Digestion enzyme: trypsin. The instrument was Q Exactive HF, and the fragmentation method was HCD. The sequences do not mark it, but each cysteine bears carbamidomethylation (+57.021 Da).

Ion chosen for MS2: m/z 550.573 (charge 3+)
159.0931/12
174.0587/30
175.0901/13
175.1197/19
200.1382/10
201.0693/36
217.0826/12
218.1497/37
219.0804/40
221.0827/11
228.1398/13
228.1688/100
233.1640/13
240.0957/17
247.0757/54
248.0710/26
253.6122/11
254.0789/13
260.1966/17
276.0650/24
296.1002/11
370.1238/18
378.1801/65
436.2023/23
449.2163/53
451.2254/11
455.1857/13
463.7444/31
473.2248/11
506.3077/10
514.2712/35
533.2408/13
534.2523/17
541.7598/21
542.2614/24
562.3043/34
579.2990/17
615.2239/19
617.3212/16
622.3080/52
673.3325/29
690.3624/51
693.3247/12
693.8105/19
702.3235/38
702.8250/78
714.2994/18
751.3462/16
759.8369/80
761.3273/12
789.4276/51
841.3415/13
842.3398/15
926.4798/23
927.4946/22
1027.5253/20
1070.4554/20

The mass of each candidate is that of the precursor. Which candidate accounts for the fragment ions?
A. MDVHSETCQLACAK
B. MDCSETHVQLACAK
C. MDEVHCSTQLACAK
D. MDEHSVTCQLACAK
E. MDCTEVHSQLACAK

Option B. b and y ions with a match: 8 for A, 14 for B, 8 for C, 8 for D and 9 for E.

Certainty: 0.99
Annotation: 200.1382 y2-H2O; 217.0826 SE internal; 218.1497 y2; 219.0804 a2; 247.0757 b2; 248.0710 CS internal; 276.0650 DC internal; 378.1801 y3; 449.2163 y4; 455.1857 SETH internal; 463.7444 y8²⁺; 514.2712 y9²⁺; 562.3043 y5; 622.3080 y11²⁺; 673.3325 y6-NH3; 690.3624 y6; 693.3247 y12-H2O²⁺; 693.8105 y12-NH3²⁺; 702.3235 y12²⁺; 759.8369 y13²⁺; 789.4276 y7; 926.4798 y8; 1027.5253 y9